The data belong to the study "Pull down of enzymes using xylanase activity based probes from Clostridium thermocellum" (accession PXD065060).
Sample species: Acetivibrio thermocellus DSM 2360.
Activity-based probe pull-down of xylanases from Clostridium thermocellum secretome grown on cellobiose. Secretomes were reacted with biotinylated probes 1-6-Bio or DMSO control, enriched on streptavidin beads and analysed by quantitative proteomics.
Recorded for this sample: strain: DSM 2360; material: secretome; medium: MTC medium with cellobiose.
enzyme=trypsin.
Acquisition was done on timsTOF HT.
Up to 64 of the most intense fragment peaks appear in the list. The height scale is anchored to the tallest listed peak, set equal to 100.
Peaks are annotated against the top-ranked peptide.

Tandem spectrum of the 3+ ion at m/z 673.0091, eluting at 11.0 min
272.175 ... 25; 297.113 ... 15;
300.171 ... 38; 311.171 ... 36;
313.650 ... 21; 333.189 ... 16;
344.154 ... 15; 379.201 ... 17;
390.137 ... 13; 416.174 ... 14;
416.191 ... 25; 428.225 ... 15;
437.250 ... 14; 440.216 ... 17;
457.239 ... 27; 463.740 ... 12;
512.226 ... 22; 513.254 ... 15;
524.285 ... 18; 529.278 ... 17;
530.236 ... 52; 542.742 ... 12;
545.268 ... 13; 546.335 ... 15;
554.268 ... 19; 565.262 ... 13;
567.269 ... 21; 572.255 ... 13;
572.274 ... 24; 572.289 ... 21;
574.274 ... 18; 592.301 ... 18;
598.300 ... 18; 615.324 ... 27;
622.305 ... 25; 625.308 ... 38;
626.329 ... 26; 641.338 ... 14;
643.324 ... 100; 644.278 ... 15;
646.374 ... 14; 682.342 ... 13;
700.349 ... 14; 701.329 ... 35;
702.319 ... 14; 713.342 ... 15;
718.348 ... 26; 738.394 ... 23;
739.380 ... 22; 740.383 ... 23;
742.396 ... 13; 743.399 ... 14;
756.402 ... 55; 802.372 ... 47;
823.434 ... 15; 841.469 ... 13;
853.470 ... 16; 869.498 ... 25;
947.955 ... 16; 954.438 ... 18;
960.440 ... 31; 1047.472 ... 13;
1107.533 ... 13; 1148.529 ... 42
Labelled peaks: y(2)+ 333.189, y(5)+ 572.289, y(6)+ 701.329, y(7)+ 802.372, y(9)+ 960.440, y(10)+ 1047.472, y(11)+ 1148.529, b(4)+ 457.239, b(5)+ 643.324, b(6)+ 756.402, b(7)+ 869.498, y(12)-H2O++ 622.305, b(3)-H2O+ 311.171, b(4)-NH3+ 440.216, b(5)-H2O+ 625.308, b(6)-H2O+ 738.394, b(6)-NH3+ 739.380, a(5)+ 615.324, internal-WL-CO 272.175, internal-WL 300.171, internal-NTQ 344.154, internal-TQW 416.191, internal-TQWL 529.278, internal-NTQW 530.236
Likeliest peptide: INTQWLLTSGTTEAN[Ammonia-loss]AWK
ID confidence: more likely than not